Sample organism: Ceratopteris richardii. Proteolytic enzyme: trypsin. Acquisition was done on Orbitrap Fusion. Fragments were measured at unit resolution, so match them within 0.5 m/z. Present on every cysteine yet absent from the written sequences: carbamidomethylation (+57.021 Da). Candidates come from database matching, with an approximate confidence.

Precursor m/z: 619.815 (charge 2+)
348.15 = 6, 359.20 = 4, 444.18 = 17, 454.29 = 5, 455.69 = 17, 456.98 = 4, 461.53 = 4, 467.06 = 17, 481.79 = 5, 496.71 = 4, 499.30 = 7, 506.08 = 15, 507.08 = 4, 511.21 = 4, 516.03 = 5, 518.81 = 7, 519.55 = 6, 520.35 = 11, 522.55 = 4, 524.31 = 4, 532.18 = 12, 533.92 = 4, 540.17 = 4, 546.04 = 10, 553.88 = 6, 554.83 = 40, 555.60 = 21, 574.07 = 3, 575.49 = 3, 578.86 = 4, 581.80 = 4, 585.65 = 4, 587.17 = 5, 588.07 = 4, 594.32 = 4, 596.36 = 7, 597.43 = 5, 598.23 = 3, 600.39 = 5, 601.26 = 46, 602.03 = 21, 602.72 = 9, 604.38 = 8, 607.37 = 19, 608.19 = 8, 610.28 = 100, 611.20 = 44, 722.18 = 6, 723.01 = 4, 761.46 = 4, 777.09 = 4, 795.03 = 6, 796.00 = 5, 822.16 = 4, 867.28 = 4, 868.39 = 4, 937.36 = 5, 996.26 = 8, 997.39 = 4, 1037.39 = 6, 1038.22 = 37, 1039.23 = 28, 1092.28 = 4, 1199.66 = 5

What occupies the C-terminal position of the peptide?
Lysine, written K.

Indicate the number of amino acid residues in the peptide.
The peptide has 11 residues.

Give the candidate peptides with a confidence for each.
TVTDSQYPLSK, probability 0.98

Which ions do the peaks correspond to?
y4: 444.18
y5: 607.37
y7: 822.16
y8: 937.36
y9: 1038.22
b10: 1092.28
b7-H2O: 777.09
y5 iso1: 608.19
y9 iso1: 1039.23

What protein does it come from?
Enoyl reductase (ER) domain-containing protein (KP509_34G071200, A0A8T2QLV8), residues 298 to 308.

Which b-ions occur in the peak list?
b10.